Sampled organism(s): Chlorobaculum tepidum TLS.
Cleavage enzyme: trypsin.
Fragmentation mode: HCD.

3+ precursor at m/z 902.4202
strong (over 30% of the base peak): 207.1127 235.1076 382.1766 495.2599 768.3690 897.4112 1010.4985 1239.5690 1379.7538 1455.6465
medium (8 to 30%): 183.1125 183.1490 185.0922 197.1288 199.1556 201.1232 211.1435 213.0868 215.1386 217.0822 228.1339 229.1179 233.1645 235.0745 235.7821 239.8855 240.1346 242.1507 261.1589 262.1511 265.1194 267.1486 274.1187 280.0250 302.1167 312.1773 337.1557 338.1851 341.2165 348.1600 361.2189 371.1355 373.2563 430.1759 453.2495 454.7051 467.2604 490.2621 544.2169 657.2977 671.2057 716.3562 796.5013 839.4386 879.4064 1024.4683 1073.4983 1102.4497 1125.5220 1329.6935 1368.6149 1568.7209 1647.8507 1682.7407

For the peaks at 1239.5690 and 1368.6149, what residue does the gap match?
The step is 129.0459; glutamate (E) has residue mass 129.0426 and matches it.

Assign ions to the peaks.
262.1511 (y2), 361.2189 (y3), 490.2621 (y4), 768.3690 (y6), 897.4112 (y7), 1010.4985 (y8), 1125.5220 (y9), 1239.5690 (y10), 1368.6149 (y11), 1455.6465 (y12), 1568.7209 (y13), 235.1076 (b2), 382.1766 (b3), 495.2599 (b4), 879.4064 (y7-18), 207.1127 (a2), 183.1125 (internal-LS-18), 197.1288 (internal-VP), 201.1232 (internal-LS), 217.0822 (internal-SE), 228.1339 (internal-NL), 229.1179 (internal-DL), 233.1645 (internal-FI-28), 261.1589 (internal-FI), 302.1167 (internal-PGM(ox)), 430.1759 (internal-PGM(ox)Q), 544.2169 (internal-PGM(ox)QN), 657.2977 (internal-PGM(ox)QNL)

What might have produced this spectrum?
SFFIVPGM(ox)QNLSENDLEFMEVSR
Confidence: 99%
Looks chimeric with: M(ox)SLAGVDVGLVHMPDEIEPVAIQLR, 3+, precursor 902.47. Ions: 235.0745 (b2), 348.1600 (b3), 796.5013 (y7), 1379.7538 (y12), 1647.8507 (y14)